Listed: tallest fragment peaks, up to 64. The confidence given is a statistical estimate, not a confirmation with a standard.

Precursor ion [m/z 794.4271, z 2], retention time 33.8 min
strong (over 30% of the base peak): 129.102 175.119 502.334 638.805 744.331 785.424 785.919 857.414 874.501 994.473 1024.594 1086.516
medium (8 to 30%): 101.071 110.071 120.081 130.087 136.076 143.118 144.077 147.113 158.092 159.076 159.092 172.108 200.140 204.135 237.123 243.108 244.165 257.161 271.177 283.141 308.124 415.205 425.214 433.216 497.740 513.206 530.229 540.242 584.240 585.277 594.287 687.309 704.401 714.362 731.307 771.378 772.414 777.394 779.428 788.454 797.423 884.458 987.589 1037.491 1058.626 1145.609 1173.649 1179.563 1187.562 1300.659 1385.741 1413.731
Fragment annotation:
- 502.334: y4
- 1086.516: b10
- 175.119: y1
- 785.919: precursor-NH3++
- 874.501: y8
- 785.424: precursor-H2O++
- 1058.626: y10
- 530.229: b4
- 1173.649: y11
- 704.401: y6
- 884.458: b8
- 584.240: b5-NH3
- 771.378: b7
- 1413.731: b13
- 1300.659: b12
- 158.092: y1-NH3
- 271.177: y2-NH3
- 714.362: b6
- 1385.741: a13
- 415.205: b3
- 987.589: y9
- 585.277: b11-H2O++
- 1187.562: b11
- 513.206: b4-NH3
- 594.287: b11++
Matches:
  (cam)-SNRDALGISDTLIR (prob. 55%)

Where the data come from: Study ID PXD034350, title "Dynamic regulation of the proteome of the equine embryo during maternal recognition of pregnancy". Origin (species): Equus caballus. The study examines how the proteome and transcriptome of the equine embryo change during maternal recognition of pregnancy. Embryos were collected by uterine flushing from mares on days 10 to 13 after ovulation, and proteins were compared mainly between small (≤5 mm) and large (≥7 mm) embryos. Sample details: material: embryo (conceptus). Protease for the digest: trypsin. Run on Q Exactive HF, fragmented with HCD.